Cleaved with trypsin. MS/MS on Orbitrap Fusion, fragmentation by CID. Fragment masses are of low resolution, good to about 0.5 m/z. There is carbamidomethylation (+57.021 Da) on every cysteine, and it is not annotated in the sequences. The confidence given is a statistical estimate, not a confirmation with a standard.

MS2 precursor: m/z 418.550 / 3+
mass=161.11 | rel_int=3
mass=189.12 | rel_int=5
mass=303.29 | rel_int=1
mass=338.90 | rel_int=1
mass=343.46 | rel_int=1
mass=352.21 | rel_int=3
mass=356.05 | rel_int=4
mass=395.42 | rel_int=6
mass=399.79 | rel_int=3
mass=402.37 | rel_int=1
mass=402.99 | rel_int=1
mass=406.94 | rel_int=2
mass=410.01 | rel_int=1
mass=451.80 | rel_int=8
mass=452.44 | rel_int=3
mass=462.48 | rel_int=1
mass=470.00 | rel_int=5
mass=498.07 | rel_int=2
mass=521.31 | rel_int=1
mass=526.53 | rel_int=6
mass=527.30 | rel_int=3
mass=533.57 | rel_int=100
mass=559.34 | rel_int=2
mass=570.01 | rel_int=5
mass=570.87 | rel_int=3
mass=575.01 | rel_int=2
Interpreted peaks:
y6(2+) 395.42
y7(2+) 451.80
y8(2+) 533.57
b2 189.12
b3 352.21
a2 161.11
Sequences that fit:
- GMYLLEEDKR (99%)
Chemical formula: C54H88N14O18S | Calculated monoisotopic mass: 1252.6122 Da | Share of listed intensity explained: 73% | Bond coverage: 3 of 9